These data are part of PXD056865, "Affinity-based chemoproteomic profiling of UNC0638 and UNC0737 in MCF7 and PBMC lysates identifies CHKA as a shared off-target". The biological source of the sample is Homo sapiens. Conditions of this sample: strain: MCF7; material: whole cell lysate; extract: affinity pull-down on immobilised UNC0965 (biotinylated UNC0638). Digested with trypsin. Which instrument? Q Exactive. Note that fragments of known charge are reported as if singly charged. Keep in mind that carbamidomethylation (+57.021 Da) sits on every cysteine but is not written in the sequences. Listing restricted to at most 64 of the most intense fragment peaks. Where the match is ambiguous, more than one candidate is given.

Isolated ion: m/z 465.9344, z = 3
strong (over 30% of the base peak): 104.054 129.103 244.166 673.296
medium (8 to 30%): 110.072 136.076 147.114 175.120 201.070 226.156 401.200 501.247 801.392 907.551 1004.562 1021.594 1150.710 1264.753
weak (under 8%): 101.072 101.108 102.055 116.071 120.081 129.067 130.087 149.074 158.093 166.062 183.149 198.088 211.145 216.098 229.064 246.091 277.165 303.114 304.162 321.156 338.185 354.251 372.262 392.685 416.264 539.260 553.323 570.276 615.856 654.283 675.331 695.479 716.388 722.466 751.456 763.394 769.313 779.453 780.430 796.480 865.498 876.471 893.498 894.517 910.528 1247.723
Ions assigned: 147.114 (y1 +K), 244.166 (y2 +P), 372.262 (y3 +K), 695.479 (y6 +PLI), 1150.710 (y10), 1264.753 (y11 +N), 246.091 (b2 +MN), 303.114 (b3 +G), 129.103 (y1-H2O), 130.087 (y1-NH3), 226.156 (y2-H2O), 354.251 (y3-H2O), 1247.723 (y11-NH3), 229.064 (b2-NH3), 101.072 (immonium Q), 101.108 (immonium K), 104.054 (immonium M)
Best candidate: MNGQNRPLIKPK (high)
Modifications: none
Share of listed intensity explained: 48%
Cleavages seen: 7 of 11
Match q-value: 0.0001
Precursor neutral mass: 1394.781 Da
Order taken from the database: Q4-R6, P7-I9